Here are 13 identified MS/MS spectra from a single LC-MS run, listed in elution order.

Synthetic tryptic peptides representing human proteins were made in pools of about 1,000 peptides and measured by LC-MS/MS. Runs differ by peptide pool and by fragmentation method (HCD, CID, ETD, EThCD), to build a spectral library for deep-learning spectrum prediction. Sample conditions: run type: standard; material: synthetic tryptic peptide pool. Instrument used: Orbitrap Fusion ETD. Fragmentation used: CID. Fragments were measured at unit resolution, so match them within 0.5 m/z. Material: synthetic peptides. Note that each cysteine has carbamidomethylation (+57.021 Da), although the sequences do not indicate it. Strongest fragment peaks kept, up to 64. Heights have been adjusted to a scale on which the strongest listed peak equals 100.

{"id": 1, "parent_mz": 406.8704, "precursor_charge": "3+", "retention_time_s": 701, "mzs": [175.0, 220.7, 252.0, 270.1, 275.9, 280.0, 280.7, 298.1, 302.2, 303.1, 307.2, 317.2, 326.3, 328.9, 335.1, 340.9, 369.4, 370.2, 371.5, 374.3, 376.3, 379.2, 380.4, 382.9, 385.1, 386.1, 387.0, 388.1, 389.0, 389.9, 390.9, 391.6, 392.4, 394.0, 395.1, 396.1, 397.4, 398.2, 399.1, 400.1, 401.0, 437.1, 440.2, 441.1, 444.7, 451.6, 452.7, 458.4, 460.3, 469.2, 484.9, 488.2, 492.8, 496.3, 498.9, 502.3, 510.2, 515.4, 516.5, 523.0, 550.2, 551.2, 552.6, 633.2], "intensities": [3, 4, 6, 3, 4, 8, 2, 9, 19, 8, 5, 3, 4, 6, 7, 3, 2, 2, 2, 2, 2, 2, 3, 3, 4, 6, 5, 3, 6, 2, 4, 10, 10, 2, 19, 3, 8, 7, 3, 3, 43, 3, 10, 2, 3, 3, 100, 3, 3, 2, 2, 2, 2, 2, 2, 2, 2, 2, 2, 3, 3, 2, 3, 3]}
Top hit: (-17.03)-QSTHLTQHQR (prob. 0.98)
Bonds covered: 3 of 9
Ion assignments:
| m/z | ion |
|---|---|
| 175.0 | y1 |
| 391.6 | y6^2+ |
| 401.0 | precursor-18^3+ |
| 437.1 | b4 |
| 440.2 | y3 |
| 441.1 | y3 13C |

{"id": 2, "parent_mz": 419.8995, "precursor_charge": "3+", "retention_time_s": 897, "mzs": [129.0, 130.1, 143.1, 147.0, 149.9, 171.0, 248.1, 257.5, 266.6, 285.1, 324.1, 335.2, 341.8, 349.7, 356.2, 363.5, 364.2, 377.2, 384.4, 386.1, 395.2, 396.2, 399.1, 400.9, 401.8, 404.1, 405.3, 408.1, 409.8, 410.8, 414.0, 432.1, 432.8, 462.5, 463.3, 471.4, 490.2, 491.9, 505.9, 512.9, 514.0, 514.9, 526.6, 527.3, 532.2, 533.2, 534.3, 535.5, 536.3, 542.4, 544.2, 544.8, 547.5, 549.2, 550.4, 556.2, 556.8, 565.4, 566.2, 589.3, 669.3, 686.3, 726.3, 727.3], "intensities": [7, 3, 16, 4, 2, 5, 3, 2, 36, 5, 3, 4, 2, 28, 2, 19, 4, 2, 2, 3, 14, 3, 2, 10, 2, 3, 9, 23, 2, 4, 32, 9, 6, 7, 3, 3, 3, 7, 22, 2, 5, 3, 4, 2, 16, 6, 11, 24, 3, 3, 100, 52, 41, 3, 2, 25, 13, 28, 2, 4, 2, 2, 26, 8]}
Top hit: GLYRVHHFTK (prob. 0.99)
Bonds covered: 8 of 9
Ion assignments:
| m/z | ion |
|---|---|
| 129.0 | y1-18 |
| 143.1 | a2 |
| 147.0 | y1 |
| 171.0 | b2 |
| 248.1 | y2 |
| 266.6 | y4^2+ |
| 335.2 | y5^2+ |
| 363.5 | b6^2+ or y8^3+ |
| 395.2 | y3 |
| 396.2 | y3 13C |
| 400.9 | y9^3+ |
| 414.0 | precursor-18^3+ |
| 432.1 | b7^2+ |
| 490.2 | b4 |
| 505.9 | b8^2+ |
| 532.2 | y4 |
| 533.2 | y4 13C |
| 535.5 | y8-18^2+ |
| 544.2 | y8^2+ |
| 547.5 | b9-18^2+ |
| 556.2 | b9^2+ |
| 589.3 | b5 |
| 669.3 | y5 |
| 726.3 | b6 |
| 727.3 | b6 13C |

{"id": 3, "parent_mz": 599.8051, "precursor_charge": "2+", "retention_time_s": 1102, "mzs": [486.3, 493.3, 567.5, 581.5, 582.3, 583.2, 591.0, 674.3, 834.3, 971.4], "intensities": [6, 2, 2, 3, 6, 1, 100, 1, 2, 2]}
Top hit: QVHCGSEILR (prob. 0.90)
Bonds covered: 2 of 9
Ion assignments:
| m/z | ion |
|---|---|
| 486.3 | y8^2+ |
| 582.3 | b5 |
| 583.2 | b5 13C |
| 591.0 | precursor-18^2+ |

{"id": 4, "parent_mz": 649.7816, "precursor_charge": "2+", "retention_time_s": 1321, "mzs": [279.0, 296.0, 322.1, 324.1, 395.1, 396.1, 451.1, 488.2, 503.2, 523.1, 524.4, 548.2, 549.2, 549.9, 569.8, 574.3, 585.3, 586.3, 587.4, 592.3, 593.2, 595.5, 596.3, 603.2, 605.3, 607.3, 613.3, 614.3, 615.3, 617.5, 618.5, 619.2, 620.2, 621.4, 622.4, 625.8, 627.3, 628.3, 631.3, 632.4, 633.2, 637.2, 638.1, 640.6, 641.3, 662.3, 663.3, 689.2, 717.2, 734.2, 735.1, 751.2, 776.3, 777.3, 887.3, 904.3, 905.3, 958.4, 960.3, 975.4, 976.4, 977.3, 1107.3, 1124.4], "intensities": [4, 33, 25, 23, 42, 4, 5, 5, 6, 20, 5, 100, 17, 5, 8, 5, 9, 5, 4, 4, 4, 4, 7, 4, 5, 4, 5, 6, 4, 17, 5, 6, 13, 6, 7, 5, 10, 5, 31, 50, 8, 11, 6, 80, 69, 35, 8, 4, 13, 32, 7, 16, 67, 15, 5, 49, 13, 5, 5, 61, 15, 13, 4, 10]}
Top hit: CYAQNNPEFR (prob. 0.99)
Bonds covered: 9 of 9
Ion assignments:
| m/z | ion |
|---|---|
| 296.0 | a2 |
| 322.1 | y2 |
| 324.1 | b2 |
| 395.1 | b3 |
| 396.1 | b3 13C |
| 451.1 | y3 |
| 488.2 | y8^2+ |
| 523.1 | b4 |
| 548.2 | y4 |
| 549.2 | y4 13C |
| 569.8 | y9^2+ |
| 619.2 | b5-18 |
| 620.2 | b5-17 |
| 621.4 | b5-17 13C |
| 637.2 | b5 |
| 638.1 | b5 13C |
| 640.6 | precursor-18^2+ |
| 662.3 | y5 |
| 663.3 | y5 13C |
| 734.2 | b6-17 |
| 735.1 | b6-17 13C |
| 751.2 | b6 |
| 776.3 | y6 |
| 777.3 | y6 13C |
| 887.3 | y7-17 |
| 904.3 | y7 |
| 905.3 | y7 13C |
| 958.4 | y8-17 |
| 960.3 | b8-17 |
| 975.4 | y8 |
| 976.4 | y8 13C |
| 1107.3 | b9-17 |
| 1124.4 | b9 |

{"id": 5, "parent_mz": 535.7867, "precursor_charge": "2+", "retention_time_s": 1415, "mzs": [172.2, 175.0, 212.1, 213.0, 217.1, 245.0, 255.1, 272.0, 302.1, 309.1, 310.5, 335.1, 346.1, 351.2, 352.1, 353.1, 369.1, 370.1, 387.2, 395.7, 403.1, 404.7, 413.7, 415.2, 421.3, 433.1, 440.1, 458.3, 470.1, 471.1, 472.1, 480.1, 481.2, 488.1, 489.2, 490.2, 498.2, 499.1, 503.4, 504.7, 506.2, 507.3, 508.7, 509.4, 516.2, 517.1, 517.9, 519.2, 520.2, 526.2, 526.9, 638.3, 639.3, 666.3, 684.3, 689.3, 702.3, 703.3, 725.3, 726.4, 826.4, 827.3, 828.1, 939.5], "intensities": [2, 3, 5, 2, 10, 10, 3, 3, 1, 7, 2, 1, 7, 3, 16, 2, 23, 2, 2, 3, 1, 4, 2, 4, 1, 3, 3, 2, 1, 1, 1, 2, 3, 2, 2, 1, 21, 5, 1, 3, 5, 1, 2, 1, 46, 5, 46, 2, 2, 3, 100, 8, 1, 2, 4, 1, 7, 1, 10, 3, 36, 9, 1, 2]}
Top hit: MLTSTPAPPR (prob. 0.99)
Bonds covered: 7 of 9
Ion assignments:
| m/z | ion |
|---|---|
| 175.0 | y1 |
| 217.1 | a2 |
| 245.0 | b2 |
| 255.1 | y2-17 |
| 272.0 | y2 |
| 346.1 | b3 |
| 351.2 | y3-18 |
| 352.1 | y3-17 |
| 353.1 | y3-17 13C |
| 369.1 | y3 |
| 370.1 | y3 13C |
| 413.7 | y8^2+ |
| 415.2 | b4-18 |
| 433.1 | b4 |
| 440.1 | y4 |
| 506.2 | a5 |
| 516.2 | b5-18 |
| 517.1 | b5-18 13C |
| 526.9 | precursor-18^2+ |
| 638.3 | y6 |
| 639.3 | y6 13C |
| 684.3 | b7-18 |
| 702.3 | b7 |
| 703.3 | b7 13C |
| 725.3 | y7 |
| 726.4 | y7 13C |
| 826.4 | y8 |
| 827.3 | y8 13C |

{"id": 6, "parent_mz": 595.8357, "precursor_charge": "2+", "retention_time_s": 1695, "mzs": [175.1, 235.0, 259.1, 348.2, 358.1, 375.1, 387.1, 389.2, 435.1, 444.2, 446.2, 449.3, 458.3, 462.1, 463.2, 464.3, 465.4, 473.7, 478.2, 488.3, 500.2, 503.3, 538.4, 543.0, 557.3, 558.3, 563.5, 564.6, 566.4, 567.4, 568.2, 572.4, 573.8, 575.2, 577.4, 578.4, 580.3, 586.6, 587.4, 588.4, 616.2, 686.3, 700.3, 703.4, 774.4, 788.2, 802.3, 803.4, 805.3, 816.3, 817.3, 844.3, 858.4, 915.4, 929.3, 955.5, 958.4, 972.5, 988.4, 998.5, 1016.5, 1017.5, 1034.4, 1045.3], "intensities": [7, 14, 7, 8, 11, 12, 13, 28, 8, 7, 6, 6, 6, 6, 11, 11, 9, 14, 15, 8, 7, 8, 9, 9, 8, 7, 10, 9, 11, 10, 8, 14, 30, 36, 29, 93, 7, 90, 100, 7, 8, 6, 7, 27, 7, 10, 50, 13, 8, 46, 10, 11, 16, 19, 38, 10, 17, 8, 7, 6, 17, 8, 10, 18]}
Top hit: AFRLQGELTR (prob. 0.99)
Bonds covered: 7 of 9
Ion assignments:
| m/z | ion |
|---|---|
| 175.1 | y1 |
| 259.1 | y2-17 |
| 358.1 | b3-17 |
| 375.1 | b3 |
| 389.2 | y3 |
| 458.3 | b8^2+ |
| 488.3 | b4 |
| 500.2 | y4-18 |
| 557.3 | y5-18 |
| 575.2 | y5 |
| 586.6 | precursor-18^2+ |
| 616.2 | b5 |
| 686.3 | y6-17 |
| 703.4 | y6 |
| 774.4 | a7 |
| 802.3 | b7 |
| 803.4 | b7 13C |
| 816.3 | y7 |
| 817.3 | y7 13C |
| 915.4 | b8 |
| 955.5 | y8-17 |
| 972.5 | y8 |
| 988.4 | a9 |
| 998.5 | b9-18 |
| 1016.5 | b9 |
| 1017.5 | b9 13C |

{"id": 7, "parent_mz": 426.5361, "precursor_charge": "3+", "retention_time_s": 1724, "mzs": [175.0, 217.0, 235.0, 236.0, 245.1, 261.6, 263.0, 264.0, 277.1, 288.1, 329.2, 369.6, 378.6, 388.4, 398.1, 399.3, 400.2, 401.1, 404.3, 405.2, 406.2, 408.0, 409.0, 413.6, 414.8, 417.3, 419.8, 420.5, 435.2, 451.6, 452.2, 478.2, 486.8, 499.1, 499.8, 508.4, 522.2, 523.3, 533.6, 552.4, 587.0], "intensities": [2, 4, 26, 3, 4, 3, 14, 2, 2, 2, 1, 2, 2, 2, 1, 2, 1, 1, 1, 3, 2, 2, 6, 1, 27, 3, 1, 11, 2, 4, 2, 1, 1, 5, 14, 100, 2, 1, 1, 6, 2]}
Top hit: DFLHENSM(+15.99)LR (prob. 0.99)
Bonds covered: 5 of 9
Ion assignments:
| m/z | ion |
|---|---|
| 235.0 | a2 |
| 245.1 | b2-18 |
| 261.6 | y4^2+ |
| 263.0 | b2 |
| 288.1 | y2 |
| 420.5 | precursor-18^3+ |
| 451.6 | y7^2+ |
| 508.4 | y8^2+ |
| 522.2 | y4 |
| 552.4 | b9^2+ |

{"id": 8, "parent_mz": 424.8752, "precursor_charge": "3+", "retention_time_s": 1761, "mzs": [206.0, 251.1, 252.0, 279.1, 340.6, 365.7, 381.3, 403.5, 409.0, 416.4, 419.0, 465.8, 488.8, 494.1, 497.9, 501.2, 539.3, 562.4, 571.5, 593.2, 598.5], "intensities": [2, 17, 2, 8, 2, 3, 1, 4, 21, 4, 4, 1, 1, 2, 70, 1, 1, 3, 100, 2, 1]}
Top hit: MFYTHVLM(+15.99)SK (prob. 0.99)
Bonds covered: 6 of 9
Ion assignments:
| m/z | ion |
|---|---|
| 251.1 | a2 |
| 279.1 | b2 |
| 365.7 | y6^2+ |
| 416.4 | y7^2+ |
| 419.0 | precursor-18^3+ |
| 494.1 | y4 |
| 497.9 | y8^2+ |
| 562.4 | y9-18^2+ |
| 571.5 | y9^2+ |
| 593.2 | y5 |

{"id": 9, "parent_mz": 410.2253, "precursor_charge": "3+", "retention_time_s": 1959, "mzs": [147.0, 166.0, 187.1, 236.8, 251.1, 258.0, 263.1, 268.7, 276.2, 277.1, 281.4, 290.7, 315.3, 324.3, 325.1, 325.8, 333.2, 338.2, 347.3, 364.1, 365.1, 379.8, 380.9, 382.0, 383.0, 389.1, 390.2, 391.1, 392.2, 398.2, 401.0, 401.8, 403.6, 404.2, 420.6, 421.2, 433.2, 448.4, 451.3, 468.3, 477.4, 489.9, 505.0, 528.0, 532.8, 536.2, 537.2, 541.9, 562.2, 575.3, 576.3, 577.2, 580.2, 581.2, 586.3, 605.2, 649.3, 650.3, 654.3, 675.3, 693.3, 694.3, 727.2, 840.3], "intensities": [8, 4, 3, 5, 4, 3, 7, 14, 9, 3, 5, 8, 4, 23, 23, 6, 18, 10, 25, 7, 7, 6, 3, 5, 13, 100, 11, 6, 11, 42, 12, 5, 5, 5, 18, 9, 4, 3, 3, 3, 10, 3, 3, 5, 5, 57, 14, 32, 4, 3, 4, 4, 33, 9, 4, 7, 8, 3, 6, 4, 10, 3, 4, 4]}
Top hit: IHLSELM(+15.99)LEK (prob. 0.99)
Bonds covered: 8 of 9
Ion assignments:
| m/z | ion |
|---|---|
| 147.0 | y1 |
| 251.1 | b2 |
| 258.0 | y2-18 |
| 268.7 | y4^2+ |
| 276.2 | y2 |
| 290.7 | b5^2+ |
| 325.1 | y5^2+ |
| 338.2 | b6-18^2+ |
| 347.3 | b6^2+ |
| 364.1 | b3 |
| 389.1 | y3 |
| 390.2 | y3 13C |
| 420.6 | b7^2+ |
| 451.3 | b4 |
| 477.4 | b8^2+ |
| 536.2 | y4 |
| 537.2 | y4 13C |
| 541.9 | b9^2+ |
| 562.2 | b5-18 |
| 580.2 | b5 |
| 581.2 | b5 13C |
| 649.3 | y5 |
| 650.3 | y5 13C |
| 675.3 | b6-18 |
| 693.3 | b6 |
| 694.3 | b6 13C |
| 840.3 | b7 |

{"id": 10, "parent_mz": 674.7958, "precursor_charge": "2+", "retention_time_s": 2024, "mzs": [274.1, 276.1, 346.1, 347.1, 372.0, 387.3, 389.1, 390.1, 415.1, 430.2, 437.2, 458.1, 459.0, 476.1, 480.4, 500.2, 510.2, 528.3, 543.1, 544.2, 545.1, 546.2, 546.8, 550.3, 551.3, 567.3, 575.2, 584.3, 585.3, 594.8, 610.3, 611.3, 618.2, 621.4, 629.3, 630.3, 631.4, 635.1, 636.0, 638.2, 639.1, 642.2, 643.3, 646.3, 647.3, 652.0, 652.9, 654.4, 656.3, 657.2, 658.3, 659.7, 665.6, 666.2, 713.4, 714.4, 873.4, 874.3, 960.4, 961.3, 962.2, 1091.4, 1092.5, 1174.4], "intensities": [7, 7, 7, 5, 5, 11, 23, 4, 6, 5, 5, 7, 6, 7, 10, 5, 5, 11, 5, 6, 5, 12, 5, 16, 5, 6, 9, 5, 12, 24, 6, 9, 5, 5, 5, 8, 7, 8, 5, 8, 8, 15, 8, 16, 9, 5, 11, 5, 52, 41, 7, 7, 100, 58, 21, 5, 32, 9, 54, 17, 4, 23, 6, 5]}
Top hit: CPMSCYYIVR (prob. 0.99)
Bonds covered: 9 of 9
Ion assignments:
| m/z | ion |
|---|---|
| 274.1 | y2 |
| 372.0 | b3-17 |
| 387.3 | y3 |
| 389.1 | b3 |
| 390.1 | b3 13C |
| 437.2 | y6^2+ |
| 458.1 | b4-18 |
| 476.1 | b4 |
| 546.2 | y8^2+ |
| 550.3 | y4 |
| 551.3 | y4 13C |
| 594.8 | y9^2+ |
| 618.2 | b5-18 |
| 665.6 | precursor-18^2+ |
| 713.4 | y5 |
| 714.4 | y5 13C |
| 873.4 | y6 |
| 874.3 | y6 13C |
| 960.4 | y7 |
| 961.3 | y7 13C |
| 1091.4 | y8 |
| 1092.5 | y8 13C |
| 1174.4 | b9 |

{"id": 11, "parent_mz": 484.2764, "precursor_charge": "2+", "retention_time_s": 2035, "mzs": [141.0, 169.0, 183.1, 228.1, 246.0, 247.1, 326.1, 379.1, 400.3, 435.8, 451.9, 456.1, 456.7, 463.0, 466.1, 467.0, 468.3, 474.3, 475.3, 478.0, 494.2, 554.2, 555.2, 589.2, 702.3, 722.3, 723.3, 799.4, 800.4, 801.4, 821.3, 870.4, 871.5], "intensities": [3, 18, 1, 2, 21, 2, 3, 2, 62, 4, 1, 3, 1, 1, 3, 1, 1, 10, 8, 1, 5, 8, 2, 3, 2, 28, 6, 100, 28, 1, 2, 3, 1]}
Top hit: (-17.03)-QGPLDLTLK (prob. 0.99)
Bonds covered: 5 of 8
Ion assignments:
| m/z | ion |
|---|---|
| 141.0 | a2 |
| 169.0 | b2 |
| 379.1 | b4 |
| 400.3 | y7^2+ |
| 456.1 | y4-18 |
| 466.1 | a5 |
| 474.3 | y4 |
| 494.2 | b5 |
| 702.3 | y6 |
| 799.4 | y7 |
| 800.4 | y7 13C |
| 821.3 | b8 |

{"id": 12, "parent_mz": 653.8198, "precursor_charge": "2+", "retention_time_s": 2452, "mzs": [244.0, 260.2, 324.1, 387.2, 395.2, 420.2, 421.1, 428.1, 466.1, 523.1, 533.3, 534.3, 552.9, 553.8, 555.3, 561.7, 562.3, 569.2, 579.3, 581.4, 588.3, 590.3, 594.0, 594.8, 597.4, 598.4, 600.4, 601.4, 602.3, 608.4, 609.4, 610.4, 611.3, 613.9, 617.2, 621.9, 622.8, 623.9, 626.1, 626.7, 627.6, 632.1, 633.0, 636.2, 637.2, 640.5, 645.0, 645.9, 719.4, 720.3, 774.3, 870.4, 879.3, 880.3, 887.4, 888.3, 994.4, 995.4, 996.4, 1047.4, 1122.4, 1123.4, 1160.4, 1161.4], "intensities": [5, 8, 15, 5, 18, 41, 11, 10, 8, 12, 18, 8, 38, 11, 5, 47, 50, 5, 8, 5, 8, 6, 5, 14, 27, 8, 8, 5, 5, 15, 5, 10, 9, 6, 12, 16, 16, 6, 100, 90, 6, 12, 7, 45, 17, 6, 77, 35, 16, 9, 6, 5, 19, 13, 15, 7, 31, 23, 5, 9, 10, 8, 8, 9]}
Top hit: LAQDCWLCLK (prob. 0.99)
Bonds covered: 9 of 9
Ion assignments:
| m/z | ion |
|---|---|
| 260.2 | y2 |
| 420.2 | y3 |
| 421.1 | y3 13C |
| 428.1 | b4 |
| 533.3 | y4 |
| 534.3 | y4 13C |
| 552.9 | y8-18^2+ |
| 561.7 | y8^2+ |
| 588.3 | b5 |
| 597.4 | y9^2+ |
| 645.0 | precursor-18^2+ |
| 719.4 | y5 |
| 720.3 | y5 13C |
| 774.3 | b6 |
| 870.4 | b7-17 |
| 879.3 | y6 |
| 880.3 | y6 13C |
| 887.4 | b7 |
| 888.3 | b7 13C |
| 994.4 | y7 |
| 995.4 | y7 13C |
| 1047.4 | b8 |
| 1122.4 | y8 |
| 1123.4 | y8 13C |
| 1160.4 | b9 |

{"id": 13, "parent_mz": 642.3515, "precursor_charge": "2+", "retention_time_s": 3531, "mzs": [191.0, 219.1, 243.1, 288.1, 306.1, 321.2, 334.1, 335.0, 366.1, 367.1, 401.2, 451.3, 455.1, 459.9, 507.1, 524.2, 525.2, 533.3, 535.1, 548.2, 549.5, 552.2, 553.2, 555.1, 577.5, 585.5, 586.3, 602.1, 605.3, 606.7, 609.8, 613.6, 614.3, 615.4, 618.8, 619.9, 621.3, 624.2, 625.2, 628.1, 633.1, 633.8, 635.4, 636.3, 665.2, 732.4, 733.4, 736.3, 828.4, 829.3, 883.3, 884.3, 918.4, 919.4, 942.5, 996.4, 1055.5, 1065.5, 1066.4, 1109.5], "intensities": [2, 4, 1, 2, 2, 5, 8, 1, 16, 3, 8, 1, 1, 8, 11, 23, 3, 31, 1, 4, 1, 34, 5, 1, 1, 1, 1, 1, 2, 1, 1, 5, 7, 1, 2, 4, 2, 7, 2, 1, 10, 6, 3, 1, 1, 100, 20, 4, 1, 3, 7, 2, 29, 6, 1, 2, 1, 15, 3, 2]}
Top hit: AFFWPSFLLR (prob. 0.99)
Bonds covered: 8 of 9
Ion assignments:
| m/z | ion |
|---|---|
| 191.0 | a2 |
| 219.1 | b2 |
| 288.1 | y2 |
| 366.1 | b3 |
| 367.1 | b3 13C |
| 401.2 | y3 |
| 459.9 | y7^2+ |
| 524.2 | a4 |
| 533.3 | y8^2+ |
| 548.2 | y4 |
| 552.2 | b4 |
| 553.2 | b4 13C |
| 633.1 | precursor-18^2+ |
| 635.4 | y5 |
| 636.3 | y5 13C |
| 732.4 | y6 |
| 733.4 | y6 13C |
| 736.3 | b6 |
| 883.3 | b7 |
| 884.3 | b7 13C |
| 918.4 | y7 |
| 919.4 | y7 13C |
| 996.4 | b8 |
| 1065.5 | y8 |
| 1066.4 | y8 13C |
| 1109.5 | b9 |